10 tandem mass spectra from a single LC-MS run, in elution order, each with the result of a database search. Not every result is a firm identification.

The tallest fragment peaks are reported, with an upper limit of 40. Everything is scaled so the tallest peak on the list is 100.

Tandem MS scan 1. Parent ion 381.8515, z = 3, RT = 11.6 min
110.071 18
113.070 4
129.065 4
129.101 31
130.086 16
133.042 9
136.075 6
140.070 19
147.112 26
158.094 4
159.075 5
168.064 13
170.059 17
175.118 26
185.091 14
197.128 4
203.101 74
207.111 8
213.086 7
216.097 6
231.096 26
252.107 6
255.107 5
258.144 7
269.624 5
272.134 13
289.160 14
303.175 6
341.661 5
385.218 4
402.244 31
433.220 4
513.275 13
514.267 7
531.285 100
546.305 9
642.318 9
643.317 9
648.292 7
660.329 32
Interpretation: KMEGHDGIEK
How sure: 60%
Lower-ranked matches: other (40%)
Peak assignments:
ion	m/z
imm H	110.071
y1-H2O	129.101
y1-NH3	130.086
y1	147.112
y2-H2O	258.144

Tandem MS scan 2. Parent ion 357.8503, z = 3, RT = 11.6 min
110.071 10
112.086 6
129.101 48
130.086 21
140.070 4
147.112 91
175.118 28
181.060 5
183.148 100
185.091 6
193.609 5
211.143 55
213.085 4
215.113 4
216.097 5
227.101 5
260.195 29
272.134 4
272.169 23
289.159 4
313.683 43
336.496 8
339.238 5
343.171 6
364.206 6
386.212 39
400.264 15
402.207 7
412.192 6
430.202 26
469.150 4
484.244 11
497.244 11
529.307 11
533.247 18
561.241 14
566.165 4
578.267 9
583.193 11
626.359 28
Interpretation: SQETPEKPR
How sure: 99%
Chemical formula: C44H74N14O17
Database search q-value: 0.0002
Residues the ladder does not order: S1-Q2
Peak assignments:
ion	m/z
imm R-NH3	112.086
y1	175.118
b2	216.097
y2	272.169
y5^2	313.683
y6^2	364.206
y3	400.264
y8-NH3^2	484.244
y4	529.307
y5	626.359

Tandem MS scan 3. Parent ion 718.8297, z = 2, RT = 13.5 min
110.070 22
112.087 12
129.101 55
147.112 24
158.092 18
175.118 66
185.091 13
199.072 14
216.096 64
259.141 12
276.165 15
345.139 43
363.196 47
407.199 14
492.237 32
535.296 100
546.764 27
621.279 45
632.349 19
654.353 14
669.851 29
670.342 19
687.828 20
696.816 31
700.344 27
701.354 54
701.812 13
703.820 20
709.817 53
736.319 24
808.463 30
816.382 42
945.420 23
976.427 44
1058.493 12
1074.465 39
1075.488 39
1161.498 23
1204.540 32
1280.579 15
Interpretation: SQEVTRDEESTR
How sure: 99%
Chemical formula: C55H93N19O26
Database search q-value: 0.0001
Residues the ladder does not order: S1-Q2, V4-R6
Peak assignments:
ion	m/z
imm R-NH3	112.087
y1-NH3	158.092
y1	175.118
b2-NH3	199.072
b2	216.096
y2-NH3	259.141
y2	276.165
b3	345.139
y3	363.196
y4	492.237
y9^2	546.764
y5	621.279
b6	701.354
precursor-H2O^2	709.817
b7	816.382
b8	945.420
y8-NH3	976.427
b9	1074.465
y9-NH3	1075.488
b10	1161.498
y10-NH3	1204.540

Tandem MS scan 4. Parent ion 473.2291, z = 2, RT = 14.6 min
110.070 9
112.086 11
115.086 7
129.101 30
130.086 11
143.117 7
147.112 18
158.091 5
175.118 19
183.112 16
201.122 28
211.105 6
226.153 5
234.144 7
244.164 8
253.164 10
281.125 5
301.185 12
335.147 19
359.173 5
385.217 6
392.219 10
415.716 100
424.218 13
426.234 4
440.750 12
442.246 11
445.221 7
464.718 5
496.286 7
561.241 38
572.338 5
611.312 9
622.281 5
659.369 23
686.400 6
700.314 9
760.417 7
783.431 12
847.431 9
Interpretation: DIRPEC(cam)R
How sure: 95%
Chemical formula: C37H64N14O13S
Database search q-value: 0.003
Residues the ladder does not order: P4-E5
Peak assignments:
ion	m/z
imm R-NH3	112.086
y1-NH3	158.091
y1	175.118
a2	201.122
b2-H2O	211.105
y4^2	281.125
y2	335.147
y5^2	359.173
b3	385.217
y6^2	415.716
precursor-NH3^2	464.718
internal IRPE	496.286
y4	561.241
b5	611.312
y5-NH3	700.314

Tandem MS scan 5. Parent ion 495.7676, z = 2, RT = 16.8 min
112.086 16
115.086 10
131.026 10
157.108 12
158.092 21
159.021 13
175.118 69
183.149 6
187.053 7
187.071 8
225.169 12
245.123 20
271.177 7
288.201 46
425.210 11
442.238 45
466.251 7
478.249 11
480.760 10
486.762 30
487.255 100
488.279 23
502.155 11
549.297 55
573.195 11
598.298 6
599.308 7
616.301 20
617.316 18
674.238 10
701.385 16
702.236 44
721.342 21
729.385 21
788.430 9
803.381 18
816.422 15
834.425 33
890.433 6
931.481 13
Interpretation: RLGDSSLSR
How sure: 99%
Chemical formula: C39H71N15O15
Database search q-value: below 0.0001
Residues the ladder does not order: G3-D4
Peak assignments:
ion	m/z
imm R-NH3	112.086
y1-H2O	157.108
y1-NH3	158.092
y1	175.118
y2-NH3	245.123
b4-NH3	425.210
b4	442.238
precursor-H2O^2	486.762
precursor-NH3^2	487.255
y5	549.297
b6	616.301
y7	721.342
b7	729.385
b8	816.422
y8	834.425

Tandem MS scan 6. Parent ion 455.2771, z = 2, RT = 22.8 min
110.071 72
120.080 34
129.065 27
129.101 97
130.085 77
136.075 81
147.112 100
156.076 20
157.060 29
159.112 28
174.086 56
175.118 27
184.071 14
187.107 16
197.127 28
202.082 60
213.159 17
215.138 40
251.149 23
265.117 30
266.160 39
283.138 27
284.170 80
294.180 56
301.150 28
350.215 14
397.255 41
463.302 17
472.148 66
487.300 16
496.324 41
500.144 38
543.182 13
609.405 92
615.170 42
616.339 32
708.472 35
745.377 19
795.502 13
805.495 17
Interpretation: NSVLVIHK
How sure: 99%
Chemical formula: C41H72N12O11
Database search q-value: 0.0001
Residues the ladder does not order: none
Peak assignments:
ion	m/z
imm H	110.071
y1-H2O	129.101
y1-NH3	130.085
y1	147.112
internal SV-CO	159.112
a2	174.086
b2-H2O	184.071
internal SV	187.107
b2	202.082
internal VL	213.159
internal IH	251.149
y2-H2O	266.160
b3-H2O	283.138
y2	284.170
b3	301.150
internal VIH	350.215
y3	397.255
internal LVIH	463.302
y4	496.324
y5	609.405
y6	708.472
y7	795.502

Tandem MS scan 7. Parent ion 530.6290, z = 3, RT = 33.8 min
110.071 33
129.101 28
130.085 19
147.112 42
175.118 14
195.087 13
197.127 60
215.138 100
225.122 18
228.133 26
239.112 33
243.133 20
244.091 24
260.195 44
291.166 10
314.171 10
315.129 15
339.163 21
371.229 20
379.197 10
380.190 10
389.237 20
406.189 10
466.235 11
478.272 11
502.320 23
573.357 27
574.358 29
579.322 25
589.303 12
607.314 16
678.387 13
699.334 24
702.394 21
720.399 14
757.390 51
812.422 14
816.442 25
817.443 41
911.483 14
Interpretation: unassigned

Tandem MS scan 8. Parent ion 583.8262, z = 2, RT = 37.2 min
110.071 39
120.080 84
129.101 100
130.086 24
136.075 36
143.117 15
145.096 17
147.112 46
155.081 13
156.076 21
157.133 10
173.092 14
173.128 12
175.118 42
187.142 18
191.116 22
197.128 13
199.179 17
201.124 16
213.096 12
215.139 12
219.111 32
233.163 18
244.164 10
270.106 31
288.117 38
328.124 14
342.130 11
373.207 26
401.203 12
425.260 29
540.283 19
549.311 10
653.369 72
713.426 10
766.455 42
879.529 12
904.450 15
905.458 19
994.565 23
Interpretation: ATDLILDHIR
How sure: 99%
Chemical formula: C51H87N15O16
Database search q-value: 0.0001
Residues the ladder does not order: A1-T2, H8-I9
Peak assignments:
ion	m/z
imm H	110.071
a2	145.096
b2-H2O	155.081
b2	173.092
y1	175.118
b3-H2O	270.106
b3	288.117
a4	373.207
b4	401.203
y3	425.260
y4	540.283
y5	653.369
y6	766.455
y7	879.529
y8	994.565

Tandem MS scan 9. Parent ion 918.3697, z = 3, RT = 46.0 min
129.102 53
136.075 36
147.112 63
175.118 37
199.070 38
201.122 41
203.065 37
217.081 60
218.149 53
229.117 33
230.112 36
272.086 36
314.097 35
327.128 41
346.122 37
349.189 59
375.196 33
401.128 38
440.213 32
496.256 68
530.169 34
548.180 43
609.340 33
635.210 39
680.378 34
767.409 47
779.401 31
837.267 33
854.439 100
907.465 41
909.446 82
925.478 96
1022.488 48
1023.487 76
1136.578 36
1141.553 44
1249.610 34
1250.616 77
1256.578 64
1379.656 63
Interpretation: DSSEESDSSEESDIDSEASSALFMAK
How sure: 99%
Chemical formula: C109H169N27O54S
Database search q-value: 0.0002
Residues the ladder does not order: D1-S2, S3-E5, D7-S8, S9-I14, S16-E17
Peak assignments:
ion	m/z
y1-H2O	129.102
y1	147.112
internal SE-H2O	199.070
y2-NH3	201.122
b2	203.065
internal SE	217.081
y2	218.149
internal DI	229.117
b3-H2O	272.086
internal SEE	346.122
y3	349.189
b4-H2O	401.128
y4	496.256
b5-H2O	530.169
b5	548.180
y5	609.340
b6	635.210
y6	680.378
y7	767.409
b8	837.267
y8	854.439
y9-H2O	907.465
y9	925.478
y11	1141.553
y12	1256.578
Apparently also in the isolation window: QTNLENLDQAFSVAER/2 at m/z 917.94, with y1 175.118, b2 230.112, y3 375.196, y7 779.401, y9 1022.488, y11 1249.610

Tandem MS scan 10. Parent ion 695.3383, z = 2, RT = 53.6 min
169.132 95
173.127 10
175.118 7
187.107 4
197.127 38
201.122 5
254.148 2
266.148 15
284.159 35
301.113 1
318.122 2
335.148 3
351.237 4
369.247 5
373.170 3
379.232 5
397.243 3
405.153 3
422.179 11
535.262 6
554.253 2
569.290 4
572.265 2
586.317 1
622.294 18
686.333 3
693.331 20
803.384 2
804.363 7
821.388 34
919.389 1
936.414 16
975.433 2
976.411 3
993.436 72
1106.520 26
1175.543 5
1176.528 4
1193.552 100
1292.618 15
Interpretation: QDGLSPKEISC(cam)R
How sure: 90%
Chemical formula: C56H96N18O21S
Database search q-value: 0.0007
Residues the ladder does not order: Q1-G3, L4-E8
Peak assignments:
ion	m/z
y1	175.118
b3	301.113
y2-NH3	318.122
y2	335.148
y3-NH3	405.153
y3	422.179
y4	535.262
precursor-H2O^2	686.333

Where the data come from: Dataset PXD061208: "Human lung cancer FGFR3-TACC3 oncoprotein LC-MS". Sampled organism(s): Homo sapiens. The study looks for interaction partners that may mediate oncogenesis driven by the FGFR3-TACC3 fusion in lung cancer. FLAG immunoprecipitates from A549 cells expressing FGFR3 or one of two FGFR3-TACC3 fusion variants (FTS, FTL) were analysed by label-free quantitative proteomics. Experimental condition: strain: A549; material: cell lysate immunoprecipitate; extract: anti-FLAG immunoprecipitation. The sample was digested using trypsin. Instrument and fragmentation method: Orbitrap Exploris 480, HCD.